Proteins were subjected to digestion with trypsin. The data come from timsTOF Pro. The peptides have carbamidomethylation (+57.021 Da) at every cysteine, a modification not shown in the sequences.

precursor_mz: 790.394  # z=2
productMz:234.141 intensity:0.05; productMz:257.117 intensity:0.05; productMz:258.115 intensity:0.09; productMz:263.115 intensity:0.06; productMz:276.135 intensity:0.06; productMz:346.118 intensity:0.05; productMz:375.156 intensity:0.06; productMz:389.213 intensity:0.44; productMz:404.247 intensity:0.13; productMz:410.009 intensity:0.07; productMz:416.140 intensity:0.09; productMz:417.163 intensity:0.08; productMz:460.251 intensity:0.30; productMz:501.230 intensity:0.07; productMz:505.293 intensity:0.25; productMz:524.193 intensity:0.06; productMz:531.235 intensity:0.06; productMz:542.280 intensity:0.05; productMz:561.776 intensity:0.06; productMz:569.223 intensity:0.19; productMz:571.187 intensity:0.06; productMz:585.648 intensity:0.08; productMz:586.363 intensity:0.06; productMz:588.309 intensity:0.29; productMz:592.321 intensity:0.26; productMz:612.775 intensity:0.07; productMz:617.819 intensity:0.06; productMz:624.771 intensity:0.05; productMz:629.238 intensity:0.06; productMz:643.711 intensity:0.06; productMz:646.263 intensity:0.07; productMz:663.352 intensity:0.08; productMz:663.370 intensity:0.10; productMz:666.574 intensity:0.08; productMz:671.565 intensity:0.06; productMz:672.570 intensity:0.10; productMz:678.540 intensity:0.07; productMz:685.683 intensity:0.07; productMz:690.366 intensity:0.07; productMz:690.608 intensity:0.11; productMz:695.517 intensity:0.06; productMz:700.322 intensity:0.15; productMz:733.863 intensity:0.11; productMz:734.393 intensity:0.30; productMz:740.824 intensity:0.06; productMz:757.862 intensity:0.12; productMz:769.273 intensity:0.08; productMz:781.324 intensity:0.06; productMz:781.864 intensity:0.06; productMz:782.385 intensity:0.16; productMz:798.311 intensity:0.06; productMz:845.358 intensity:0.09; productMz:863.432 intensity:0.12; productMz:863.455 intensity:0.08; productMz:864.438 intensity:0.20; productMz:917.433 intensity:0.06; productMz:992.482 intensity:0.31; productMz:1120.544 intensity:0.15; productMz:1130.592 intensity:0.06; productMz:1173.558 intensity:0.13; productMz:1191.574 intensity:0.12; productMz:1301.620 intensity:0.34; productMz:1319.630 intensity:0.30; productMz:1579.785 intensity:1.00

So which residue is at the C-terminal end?
Lysine, K.

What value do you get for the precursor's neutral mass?
Subtract 1.00728 from the m/z and multiply the result by 2: 1578.773 Da.

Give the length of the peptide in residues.
15 residues in total.

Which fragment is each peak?
1579.785	precursor
389.213	b3
1301.620	y13-H2O
992.482	y10
1319.630	y13
460.251	b4
734.393	y8
588.309	b5
592.321	y6
505.293	y5
1120.544	y11
700.322	b6-NH3
404.247	y4
1173.558	y12-H2O
1191.574	y12
733.863	y14²⁺
663.370	y7
863.455	y9
917.433	b8
234.141	y2

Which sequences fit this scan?
IFQAQEEAASTGISK
Confidence: 99%

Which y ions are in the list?
y2, y4, y5, y6, y7, y8, y9, y10, y11, y12, y13 and y14.

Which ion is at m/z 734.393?
Ion y8 is the peak at m/z 734.393: the last 8 residues (AASTGISK), charge 1+.